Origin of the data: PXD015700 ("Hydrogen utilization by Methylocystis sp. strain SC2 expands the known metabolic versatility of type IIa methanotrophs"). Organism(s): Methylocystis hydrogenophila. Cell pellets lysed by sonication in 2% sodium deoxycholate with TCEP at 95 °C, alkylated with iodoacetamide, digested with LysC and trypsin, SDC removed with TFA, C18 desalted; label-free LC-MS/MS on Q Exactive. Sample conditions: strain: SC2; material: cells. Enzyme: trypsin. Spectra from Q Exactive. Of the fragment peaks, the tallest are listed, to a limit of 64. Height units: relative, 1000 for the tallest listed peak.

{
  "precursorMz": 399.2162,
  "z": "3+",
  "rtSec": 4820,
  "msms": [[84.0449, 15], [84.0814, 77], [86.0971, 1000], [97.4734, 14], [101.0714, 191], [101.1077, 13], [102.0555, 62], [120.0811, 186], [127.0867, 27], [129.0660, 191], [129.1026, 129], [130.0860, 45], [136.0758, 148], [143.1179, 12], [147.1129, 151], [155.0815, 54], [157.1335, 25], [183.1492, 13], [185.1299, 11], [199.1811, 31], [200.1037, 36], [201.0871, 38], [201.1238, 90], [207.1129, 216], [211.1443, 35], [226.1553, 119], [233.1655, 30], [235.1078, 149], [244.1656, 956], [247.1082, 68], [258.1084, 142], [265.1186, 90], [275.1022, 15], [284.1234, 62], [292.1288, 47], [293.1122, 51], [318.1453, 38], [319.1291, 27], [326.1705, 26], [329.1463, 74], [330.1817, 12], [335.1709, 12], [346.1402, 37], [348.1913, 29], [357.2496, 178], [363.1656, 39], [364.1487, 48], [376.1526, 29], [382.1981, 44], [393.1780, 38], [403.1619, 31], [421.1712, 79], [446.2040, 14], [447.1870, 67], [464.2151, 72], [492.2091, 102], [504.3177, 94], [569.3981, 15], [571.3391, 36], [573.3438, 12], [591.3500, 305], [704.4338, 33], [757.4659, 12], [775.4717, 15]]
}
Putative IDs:
  GAEYAISFLPK (99%)
PTMs: none; Monoisotopic mass: 1194.6285 Da; Mass error: -1.4 ppm; Bonds covered: 9 of 10; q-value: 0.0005; Measured neutral mass: 1194.627 Da
Peak identities: 84.04 E-H2O immonium; 84.08 K-NH3 immonium; 86.10 L/I immonium; 101.07 a2; 101.11 K immonium; 102.06 E immonium; 120.08 F immonium; 129.07 b2; 129.10 y1-H2O; 130.09 y1-NH3; 136.08 Y immonium; 147.11 y1; 157.13 internal AI-CO; 183.15 internal LP-CO; 185.13 internal AI; 201.09 internal AE; 201.12 internal IS; 207.11 internal YA-CO; 211.14 internal LP; 226.16 y2-H2O; 235.11 internal YA; 244.17 y2; 258.11 b3; 265.12 internal EY-CO; 275.10 internal EY-H2O; 293.11 internal EY; 346.14 internal AEY-H2O; 348.19 internal YAI; 357.25 y3; 364.15 internal AEY; 393.18 a4; 403.16 b4-H2O; 421.17 b4; 464.22 a5; 492.21 b5; 504.32 y4; 573.34 y5-H2O; 591.35 y5; 704.43 y6; 757.47 y7-H2O; 775.47 y7